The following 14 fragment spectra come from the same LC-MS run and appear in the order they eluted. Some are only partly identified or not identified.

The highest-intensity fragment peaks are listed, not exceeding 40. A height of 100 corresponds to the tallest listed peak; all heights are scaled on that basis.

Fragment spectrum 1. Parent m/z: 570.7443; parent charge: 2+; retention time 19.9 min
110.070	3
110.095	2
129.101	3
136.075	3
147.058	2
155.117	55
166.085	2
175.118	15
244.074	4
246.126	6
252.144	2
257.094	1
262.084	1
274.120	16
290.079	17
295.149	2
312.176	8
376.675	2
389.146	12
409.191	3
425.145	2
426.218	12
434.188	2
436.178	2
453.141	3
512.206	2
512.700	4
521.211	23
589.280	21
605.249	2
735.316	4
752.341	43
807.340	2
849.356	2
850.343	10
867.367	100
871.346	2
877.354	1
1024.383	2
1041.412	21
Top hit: no confident match
Measured neutral mass: 1139.474 Da

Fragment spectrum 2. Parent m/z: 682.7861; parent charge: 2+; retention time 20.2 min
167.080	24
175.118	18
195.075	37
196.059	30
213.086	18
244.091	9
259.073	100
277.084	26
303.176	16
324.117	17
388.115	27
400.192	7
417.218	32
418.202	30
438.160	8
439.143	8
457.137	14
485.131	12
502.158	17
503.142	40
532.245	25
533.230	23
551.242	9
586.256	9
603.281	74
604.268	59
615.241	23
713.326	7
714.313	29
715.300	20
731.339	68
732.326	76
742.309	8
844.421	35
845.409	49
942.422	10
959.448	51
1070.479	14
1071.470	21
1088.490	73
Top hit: EM[Oxidation]ENLQADN[Deamidated]QR
Probability: 45%
Lower-ranked matches: EM[Oxidation]ENLQ[Deamidated]ADNQR (prob. 35%); EM[Oxidation]EN[Deamidated]LQADNQR (prob. 15%)
Measured neutral mass: 1363.558 Da
Explained peaks (first sequence): y1 at 175.118, y2 at 303.176, y3 at 418.202, y4 at 533.230, y5 at 604.268, y6 at 732.326, y7 at 845.409, y8 at 959.448, y9 at 1088.490, b2 at 277.084, y3-H2O at 400.192, y5-H2O at 586.256, y6-H2O at 714.313, y6-NH3 at 715.300, y8-NH3 at 942.422, y9-H2O at 1070.479, y9-NH3 at 1071.470, b2-CH4SO at 213.086, b2-H2O at 259.073, b3-H2O at 388.115, b4-H2O at 502.158, b4-NH3 at 503.142, b5-H2O at 615.241, internal-EN at 244.091

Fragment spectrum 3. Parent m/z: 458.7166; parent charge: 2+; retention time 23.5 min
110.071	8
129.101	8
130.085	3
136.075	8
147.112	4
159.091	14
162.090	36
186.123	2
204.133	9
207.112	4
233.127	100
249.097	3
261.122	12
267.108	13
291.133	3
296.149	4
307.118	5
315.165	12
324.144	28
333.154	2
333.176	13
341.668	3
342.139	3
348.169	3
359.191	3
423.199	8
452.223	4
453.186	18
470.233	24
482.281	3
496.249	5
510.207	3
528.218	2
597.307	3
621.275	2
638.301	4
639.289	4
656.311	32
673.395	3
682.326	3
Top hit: [Delta:H(2)C(2)]-AYWHEGK
Probability: 70%
Measured neutral mass: 915.419 Da
Explained peaks: y1 at 147.112, y2 at 204.133, y3 at 333.176, y4 at 470.233, y5 at 656.311, b2 at 261.122, y1-H2O at 129.101, y1-NH3 at 130.085, y2-H2O at 186.123, y3-H2O at 315.165, y4-H2O at 452.223, y5-H2O at 638.301, y5-NH3 at 639.289, a2 at 233.127, internal-HE-H2O at 249.097, internal-HE at 267.108, internal-WH-CO at 296.149, internal-WH at 324.144, internal-WHE at 453.186, internal-WHEG at 510.207, immonium H at 110.071, immonium Y at 136.075, immonium W at 159.091

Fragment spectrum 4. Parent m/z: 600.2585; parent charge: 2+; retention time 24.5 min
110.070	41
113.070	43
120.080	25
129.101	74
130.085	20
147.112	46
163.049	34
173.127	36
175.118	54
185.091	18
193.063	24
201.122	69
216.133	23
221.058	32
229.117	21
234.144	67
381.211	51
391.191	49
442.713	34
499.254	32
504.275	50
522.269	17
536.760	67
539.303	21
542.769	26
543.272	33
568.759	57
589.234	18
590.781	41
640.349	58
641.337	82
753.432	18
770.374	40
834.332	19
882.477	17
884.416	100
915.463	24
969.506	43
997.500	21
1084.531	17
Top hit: GM[Dioxidation]GGSM[Oxidation]HIFSK
Probability: 35%
Measured neutral mass: 1198.502 Da
Explained peaks: y1 at 147.112, y2 at 234.144, y3 at 381.211, b2 at 221.058, y1-H2O at 129.101, y1-NH3 at 130.085, y2-H2O at 216.133, y9-CH4SO at 915.463, a2 at 193.063, immonium H at 110.070, immonium F at 120.080

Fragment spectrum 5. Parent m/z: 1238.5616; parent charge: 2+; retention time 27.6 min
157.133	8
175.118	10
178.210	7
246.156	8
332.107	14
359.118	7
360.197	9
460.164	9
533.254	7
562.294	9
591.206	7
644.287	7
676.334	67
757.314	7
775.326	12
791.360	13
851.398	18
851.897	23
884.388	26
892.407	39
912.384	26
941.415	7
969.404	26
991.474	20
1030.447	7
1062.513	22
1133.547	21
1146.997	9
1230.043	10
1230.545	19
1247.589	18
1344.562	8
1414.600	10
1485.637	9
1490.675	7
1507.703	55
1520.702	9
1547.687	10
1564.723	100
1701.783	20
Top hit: AITDDQMHGPYNAAVTDNTTNAR
Probability: 90%
Measured neutral mass: 2475.109 Da
Order not shown by the fragments: A1-Q6, P10-Y11
Explained peaks: y1 at 175.118, y2 at 246.156, y3 at 360.197, y5 at 562.294, y6 at 676.334, y7 at 791.360, y8 at 892.407, y9 at 991.474, y10 at 1062.513, y11 at 1133.547, y12 at 1247.589, y14 at 1507.703, y15 at 1564.723, y16 at 1701.783, y16++ at 851.398, b6 at 644.287, b7 at 775.326, b8 at 912.384, b9 at 969.404, b13 at 1414.600, b14 at 1485.637, y14-NH3 at 1490.675, y15-NH3 at 1547.687, b7-H2O at 757.314, a2 at 157.133, a8 at 884.388, a9 at 941.415, parent-NH3++ at 1230.043, internal-TDD at 332.107, internal-DDQ at 359.118, internal-TDDQ at 460.164, y16++ isotope at 851.897, parent-NH3++ isotope at 1230.545

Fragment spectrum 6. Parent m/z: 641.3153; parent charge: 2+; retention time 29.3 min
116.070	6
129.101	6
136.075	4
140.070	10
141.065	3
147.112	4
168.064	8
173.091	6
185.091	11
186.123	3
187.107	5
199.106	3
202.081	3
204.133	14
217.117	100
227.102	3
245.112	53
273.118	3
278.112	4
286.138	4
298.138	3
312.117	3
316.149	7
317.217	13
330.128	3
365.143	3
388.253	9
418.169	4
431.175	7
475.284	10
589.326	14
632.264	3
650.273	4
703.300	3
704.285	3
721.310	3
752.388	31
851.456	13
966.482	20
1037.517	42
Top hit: TE[Methyl]ADVYNSALGK
Probability: 85%
Measured neutral mass: 1280.616 Da
Order not shown by the fragments: T1-E2
Explained peaks: y1 at 147.112, y2 at 204.133, y3 at 317.217, y4 at 388.253, y5 at 475.284, y6 at 589.326, y7 at 752.388, y8 at 851.456, y9 at 966.482, y10 at 1037.517, b2 at 245.112, b3 at 316.149, b4 at 431.175, y1-H2O at 129.101, y2-H2O at 186.123, y2-NH3 at 187.107, b2-H2O at 227.102, b3-H2O at 298.138, a2 at 217.117, internal-NS at 202.081, internal-NSA at 273.118, internal-YN at 278.112, internal-ADV at 286.138, internal-E[Methyl]AD-H2O at 312.117, internal-E[Methyl]AD at 330.128, internal-YNS at 365.143, immonium Y at 136.075

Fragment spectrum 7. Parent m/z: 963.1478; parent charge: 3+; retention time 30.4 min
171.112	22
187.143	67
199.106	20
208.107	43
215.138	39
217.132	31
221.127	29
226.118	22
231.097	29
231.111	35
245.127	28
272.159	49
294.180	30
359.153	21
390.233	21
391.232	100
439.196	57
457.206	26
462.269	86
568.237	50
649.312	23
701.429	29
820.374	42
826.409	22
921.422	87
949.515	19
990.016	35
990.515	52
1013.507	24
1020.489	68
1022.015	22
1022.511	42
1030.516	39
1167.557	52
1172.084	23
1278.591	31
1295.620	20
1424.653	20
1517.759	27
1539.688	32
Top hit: QPFTEQLPSSNRVPM[Oxidation]KPQEVDAPFK via the M+1 peak
Probability: 85%
Measured neutral mass: 2886.422 Da (M+1 peak)
Order not shown by the fragments: Q1-P2, F3-L7, P8-K16, P17-D21, F24-K25
Explained peaks: y2 at 294.180, y3 at 391.232, y4 at 462.269, y9 at 1030.516, y18++ at 1022.015, b2 at 226.118, y18-CH4SO++ at 990.016, b2-H2O at 208.107, b4-NH3 at 457.206, b7-H2O at 826.409, internal-TEQ at 359.153, y18-CH4SO++ isotope at 990.515, y18++ isotope at 1022.511

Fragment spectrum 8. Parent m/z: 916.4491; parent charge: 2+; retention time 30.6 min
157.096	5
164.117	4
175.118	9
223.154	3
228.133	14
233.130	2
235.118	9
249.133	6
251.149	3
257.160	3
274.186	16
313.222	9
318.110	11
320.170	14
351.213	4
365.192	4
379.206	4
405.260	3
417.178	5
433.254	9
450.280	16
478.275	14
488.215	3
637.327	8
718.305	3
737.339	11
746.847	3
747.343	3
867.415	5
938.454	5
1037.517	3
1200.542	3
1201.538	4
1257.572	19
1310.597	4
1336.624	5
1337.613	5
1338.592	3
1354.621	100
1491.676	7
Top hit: VGAIHPGM[Dioxidation]VATEFSEVR
Probability: 90%
Measured neutral mass: 1830.884 Da
Order not shown by the fragments: V1-G2, T11-E12, F13-E15
Explained peaks: y1 at 175.118, y2 at 274.186, y5 at 637.327, y7 at 867.415, y8 at 938.454, y9 at 1037.517, y10 at 1200.542, y11 at 1257.572, y12 at 1354.621, y13 at 1491.676, b2 at 157.096, b3 at 228.133, b5 at 478.275, y2-NH3 at 257.160, y13-H2O++ at 737.339, a5 at 450.280, internal-IH-CO at 223.154, internal-HP at 235.118, internal-IH at 251.149, internal-PGM[Dioxidation] at 318.110, internal-GAIH at 379.206, internal-PGM[Dioxidation]V at 417.178, internal-PGM[Dioxidation]VA at 488.215, y10 isotope at 1201.538

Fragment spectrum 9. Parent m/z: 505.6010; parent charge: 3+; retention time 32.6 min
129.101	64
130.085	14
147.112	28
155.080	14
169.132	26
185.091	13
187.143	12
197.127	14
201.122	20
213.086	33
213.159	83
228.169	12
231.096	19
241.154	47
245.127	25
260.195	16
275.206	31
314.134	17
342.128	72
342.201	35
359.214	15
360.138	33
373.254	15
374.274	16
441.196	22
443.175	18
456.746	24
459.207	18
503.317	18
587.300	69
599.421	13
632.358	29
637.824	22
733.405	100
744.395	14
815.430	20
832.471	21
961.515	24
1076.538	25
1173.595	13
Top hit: [Delta:H(2)C(2)]-TLTPDEVTEEVKK
Probability: 80%
Measured neutral mass: 1513.781 Da
Explained peaks: y1 at 147.112, y2 at 275.206, y3 at 374.274, y4 at 503.317, y5 at 632.358, y6 at 733.405, y7 at 832.471, y8 at 961.515, y9 at 1076.538, y10 at 1173.595, y10++ at 587.300, y11++ at 637.824, b2 at 241.154, b3 at 342.201, y1-H2O at 129.101, y1-NH3 at 130.085, a2 at 213.159, internal-PD-CO at 185.091, internal-VT at 201.122, internal-PD at 213.086, internal-VK at 228.169, internal-TE at 231.096, internal-TPD at 314.134, internal-PDE at 342.128, internal-TEE at 360.138, internal-PDEV at 441.196, internal-TPDE at 443.175, internal-EVTE at 459.207

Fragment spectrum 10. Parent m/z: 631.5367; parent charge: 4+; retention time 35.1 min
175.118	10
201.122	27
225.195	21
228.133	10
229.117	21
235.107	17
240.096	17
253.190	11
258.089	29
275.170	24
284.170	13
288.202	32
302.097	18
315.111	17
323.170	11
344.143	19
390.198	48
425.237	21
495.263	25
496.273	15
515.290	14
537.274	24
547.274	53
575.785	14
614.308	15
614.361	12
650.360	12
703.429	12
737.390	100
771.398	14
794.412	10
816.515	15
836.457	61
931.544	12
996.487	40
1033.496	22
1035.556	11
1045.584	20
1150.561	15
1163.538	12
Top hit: [Delta:H(2)C(2)]-LLGDAC[Carbamidomethyl]VSFDEHC[Carbamidomethyl]AQGIEPNHK
Probability: 40%
Measured neutral mass: 2522.118 Da
Explained peaks: y2 at 284.170, y4 at 495.263, y6 at 737.390, y7 at 794.412, b2 at 253.190, b4 at 425.237, b5 at 496.273, a2 at 225.195

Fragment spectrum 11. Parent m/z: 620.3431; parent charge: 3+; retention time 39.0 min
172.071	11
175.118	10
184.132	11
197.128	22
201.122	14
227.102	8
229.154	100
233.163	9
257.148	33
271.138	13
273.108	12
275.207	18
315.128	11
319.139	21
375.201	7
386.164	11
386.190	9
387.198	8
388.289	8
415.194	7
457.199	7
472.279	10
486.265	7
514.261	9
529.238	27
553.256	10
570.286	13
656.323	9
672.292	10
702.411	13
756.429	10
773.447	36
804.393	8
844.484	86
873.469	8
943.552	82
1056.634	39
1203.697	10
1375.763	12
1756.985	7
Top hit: IE[Methyl]EVGNFLVAANEALKK
Probability: 90%
Measured neutral mass: 1858.007 Da
Order not shown by the fragments: V4-N6, N12-A14
Explained peaks: y2 at 275.207, y3 at 388.289, y6 at 702.411, y7 at 773.447, y8 at 844.484, y9 at 943.552, y9++ at 472.279, y10 at 1056.634, y11 at 1203.697, y16++ at 873.469, b2 at 257.148, b3 at 386.190, b6 at 656.323, a2 at 229.154, internal-GN at 172.071, internal-VGN at 271.138, internal-E[Methyl]E at 273.108, internal-ANE at 315.128, internal-GNF at 319.139, internal-NFL at 375.201, internal-AANE at 386.164

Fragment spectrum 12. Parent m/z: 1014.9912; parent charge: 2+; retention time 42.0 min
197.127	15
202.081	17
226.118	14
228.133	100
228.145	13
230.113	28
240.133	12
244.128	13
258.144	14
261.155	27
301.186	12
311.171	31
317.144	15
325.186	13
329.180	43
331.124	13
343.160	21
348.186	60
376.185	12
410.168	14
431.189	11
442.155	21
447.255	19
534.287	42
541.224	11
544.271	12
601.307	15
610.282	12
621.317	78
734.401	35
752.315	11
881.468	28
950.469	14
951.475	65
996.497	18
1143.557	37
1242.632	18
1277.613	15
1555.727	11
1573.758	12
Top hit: AK[Formyl]TQSNEVFDFLSSVSNK
Probability: 65%
Lower-ranked matches: [Formyl]-AKTQSNEVFDFLSSVSNK (prob. 25%)
Measured neutral mass: 2027.968 Da
Explained peaks (first sequence): y2 at 261.155, y3 at 348.186, y4 at 447.255, y5 at 534.287, y6 at 621.317, y7 at 734.401, y8 at 881.468, y9 at 996.497, y10 at 1143.557, y11 at 1242.632, b2 at 228.133, b3 at 329.180, b5 at 544.271, y2-NH3 at 244.128, y14-NH3 at 1555.727, b3-H2O at 311.171, a3 at 301.186, internal-SN at 202.081, internal-TQ at 230.113, internal-K[Formyl]T-H2O at 240.133, internal-K[Formyl]T at 258.144, internal-TQS at 317.144, internal-SNE at 331.124, internal-NEV at 343.160, internal-EVF at 376.185, internal-FDF at 410.168, internal-TQSN at 431.189

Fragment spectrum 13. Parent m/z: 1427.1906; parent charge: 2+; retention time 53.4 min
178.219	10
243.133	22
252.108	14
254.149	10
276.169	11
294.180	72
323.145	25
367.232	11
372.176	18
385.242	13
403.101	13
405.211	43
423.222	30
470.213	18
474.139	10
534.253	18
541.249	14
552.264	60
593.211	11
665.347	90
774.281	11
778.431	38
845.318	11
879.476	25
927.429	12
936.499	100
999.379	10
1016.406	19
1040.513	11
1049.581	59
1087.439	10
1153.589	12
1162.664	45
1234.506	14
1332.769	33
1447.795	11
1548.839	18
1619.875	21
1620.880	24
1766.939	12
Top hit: IESGLNC[Trioxidation]GGHAFATDGLLLGTILEEFK
Probability: 75%
Measured neutral mass: 2852.367 Da
Explained peaks: y2 at 294.180, y3 at 423.222, y4 at 552.264, y5 at 665.347, y6 at 778.431, y7 at 879.476, y8 at 936.499, y9 at 1049.581, y10 at 1162.664, y12 at 1332.769, y13 at 1447.795, y14 at 1548.839, y15 at 1619.875, y16 at 1766.939, b2 at 243.133, b10 at 1016.406, b11 at 1087.439, b12 at 1234.506, y2-H2O at 276.169, y3-H2O at 405.211, y4-H2O at 534.253, b10-NH3 at 999.379, internal-GGH at 252.108, internal-GGHA at 323.145, internal-LEE at 372.176, internal-LLGT at 385.242, internal-C[Trioxidation]GGH at 403.101, y15 isotope at 1620.880

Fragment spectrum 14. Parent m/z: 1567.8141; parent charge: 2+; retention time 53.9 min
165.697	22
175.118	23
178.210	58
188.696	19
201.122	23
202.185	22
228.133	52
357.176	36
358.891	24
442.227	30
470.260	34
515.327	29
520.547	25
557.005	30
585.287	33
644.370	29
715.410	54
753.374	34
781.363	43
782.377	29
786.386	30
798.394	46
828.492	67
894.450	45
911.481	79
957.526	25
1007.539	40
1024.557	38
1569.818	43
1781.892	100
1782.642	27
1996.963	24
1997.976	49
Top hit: LNVDIENLIISQPDNGEQALEIAENLIR via the M+1 peak
Probability: 98%
Measured neutral mass: 3133.614 Da (M+1 peak)
Order not shown by the fragments: L1-N2, V3-D4, I5-N7, S11-Q12, P13-D14, N15-L20, N25-I27
Explained peaks: y1 at 175.118, y4 at 515.327, y5 at 644.370, y6 at 715.410, y7 at 828.492, y8 at 957.526, y14 at 1569.818, y16 at 1781.892, y18 at 1996.963, b2 at 228.133, b4 at 442.227, b7 at 798.394, b8 at 911.481, b9 at 1024.557, b7-NH3 at 781.363, b8-NH3 at 894.450, b9-NH3 at 1007.539, internal-IS at 201.122, internal-IEN at 357.176, internal-IENL at 470.260, y18 isotope at 1997.976

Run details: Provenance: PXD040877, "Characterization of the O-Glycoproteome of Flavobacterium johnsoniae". Sample organism: Flavobacterium johnsoniae UW101. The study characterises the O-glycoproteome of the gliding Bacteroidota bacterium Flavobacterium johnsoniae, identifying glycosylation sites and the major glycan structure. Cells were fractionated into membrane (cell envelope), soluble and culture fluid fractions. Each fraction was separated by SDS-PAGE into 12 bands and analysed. Cells fractionated into membrane, soluble and culture fluid; SDS-PAGE, 12 gel bands excised, in-gel trypsin digestion; label-free LC-MS/MS on Orbitrap Fusion Lumos. Conditions of this sample: strain: UW101; material: soluble fraction; extract: SDS-PAGE gel bands, trypsin digest. Digestion of the proteins employed trypsin. Spectra from Orbitrap Fusion Lumos.